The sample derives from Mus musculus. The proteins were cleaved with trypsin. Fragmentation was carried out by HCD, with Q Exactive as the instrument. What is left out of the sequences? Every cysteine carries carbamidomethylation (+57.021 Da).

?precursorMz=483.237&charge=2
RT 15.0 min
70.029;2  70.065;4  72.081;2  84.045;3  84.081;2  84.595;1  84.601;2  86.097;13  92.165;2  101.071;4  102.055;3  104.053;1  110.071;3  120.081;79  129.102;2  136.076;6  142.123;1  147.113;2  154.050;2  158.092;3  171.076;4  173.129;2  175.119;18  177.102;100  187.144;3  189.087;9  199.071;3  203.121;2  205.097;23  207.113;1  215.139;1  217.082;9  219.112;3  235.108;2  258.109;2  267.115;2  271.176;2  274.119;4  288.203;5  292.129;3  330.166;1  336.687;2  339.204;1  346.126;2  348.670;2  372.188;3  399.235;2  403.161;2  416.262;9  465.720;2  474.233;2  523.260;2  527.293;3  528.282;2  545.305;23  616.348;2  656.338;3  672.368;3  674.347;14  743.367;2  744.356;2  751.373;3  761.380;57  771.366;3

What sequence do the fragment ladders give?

The precursor ion at m/z 483.237 carries charge 2+, so its neutral mass is 964.459 Da.

The y series goes from the C-terminus, and its starting value is water plus a proton (19.018):
y1 175.119: +156.101 = R
y2 288.203: +113.084 = L/I
y3 416.262: +128.059 = Q
y4 545.305: +129.043 = E
y5 674.347: +129.042 = E
y6 761.380: +87.033 = S
From the last y ion to the intact peptide (MH+): 204.09 = a gap that could be F + G

b-ion ladder, read starting at the N-terminus, from a single proton (1.007):
b2 205.097: +204.090 = a gap that could be F + G
b3 292.129: +87.032 = S

These singly charged ions give only part of the sequence: [204.090 Da]SEEQLR. Read L as L or I.

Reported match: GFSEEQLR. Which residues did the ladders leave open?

- GF: calculated 204.090, observed 204.090
Its calculated mass is 964.461 Da, and the precursor gives 964.459.

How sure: good, 90%
Fragment ions: 175.119 y1, 288.203 y2, 416.262 y3, 545.305 y4, 674.347 y5, 761.380 y6, 205.097 b2, 292.129 b3, 158.092 y1-NH3, 271.176 y2-NH3, 399.235 y3-NH3, 527.293 y4-H2O, 528.282 y4-NH3, 656.338 y5-H2O, 743.367 y6-H2O, 744.356 y6-NH3, 372.188 y6-H2O(2+), 274.119 b3-H2O, 403.161 b4-H2O, 177.102 a2, 474.233 precursor-H2O(2+), 189.087 SE-CO internal, 199.071 SE-H2O internal, 207.113 FS-CO internal, 217.082 SE internal, 235.108 FS internal, 258.109 EQ internal, 346.126 SEE internal, 84.045 imm(E-H2O), 86.097 imm(L/I), 101.071 imm(Q), 102.055 imm(E), 120.081 imm(F)